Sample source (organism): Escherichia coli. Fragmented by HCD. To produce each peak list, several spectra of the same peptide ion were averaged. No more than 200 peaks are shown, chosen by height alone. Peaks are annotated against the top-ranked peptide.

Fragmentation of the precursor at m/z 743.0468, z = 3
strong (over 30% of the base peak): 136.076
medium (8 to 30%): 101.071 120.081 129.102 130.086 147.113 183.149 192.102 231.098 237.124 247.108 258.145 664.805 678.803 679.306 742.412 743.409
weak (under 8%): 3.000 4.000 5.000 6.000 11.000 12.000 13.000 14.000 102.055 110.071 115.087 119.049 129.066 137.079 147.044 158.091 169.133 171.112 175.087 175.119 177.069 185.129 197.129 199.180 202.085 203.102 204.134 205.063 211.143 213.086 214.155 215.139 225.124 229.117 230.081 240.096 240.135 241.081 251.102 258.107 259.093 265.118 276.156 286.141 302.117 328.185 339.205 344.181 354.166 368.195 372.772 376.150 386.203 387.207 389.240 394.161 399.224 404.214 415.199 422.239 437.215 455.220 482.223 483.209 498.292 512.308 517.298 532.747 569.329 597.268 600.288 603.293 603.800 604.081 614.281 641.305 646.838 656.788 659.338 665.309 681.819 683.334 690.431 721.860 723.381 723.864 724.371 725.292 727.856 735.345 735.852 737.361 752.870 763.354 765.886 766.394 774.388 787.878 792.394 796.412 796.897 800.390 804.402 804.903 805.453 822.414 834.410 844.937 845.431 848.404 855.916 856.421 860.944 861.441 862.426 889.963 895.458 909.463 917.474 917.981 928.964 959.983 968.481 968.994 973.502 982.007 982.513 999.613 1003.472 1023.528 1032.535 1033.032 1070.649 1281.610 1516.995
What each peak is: immonium Q 101.071; immonium E 102.055; y_1-H2O 129.102; y_1-NH3 130.086; immonium Y 136.076; immonium Y isotope 137.079; y_1 147.113; a_2 237.124; b_2-H2O 247.108; y_2-H2O 258.145; b_2 265.118; y_2 276.156; int TEL 344.181; b_3-H2O 376.150; y_3-H2O 386.203; b_3 394.161; y_3 404.214; y_4 517.298; y_10++ 641.305; y_13++ 804.402; y_13++ isotope 804.903; y_14++ 860.944; y_14++ isotope 861.441; y_16-NH3++ 973.502; y_16++ 982.007; y_16++ isotope 982.513; y_17-H2O++ 1023.528; y_17++ 1032.535; y_17++ isotope 1033.032; y_10 1281.610
Candidate: YTELLNLVNEEILQLQEK and a potassium ion in place of a proton (+37.956 Da), position not fixed by the fragments (prob. 99%)
Protein: Cell division protein FtsA (ftsA, P0ABH0) | Location: 301-318 | Organism: Escherichia coli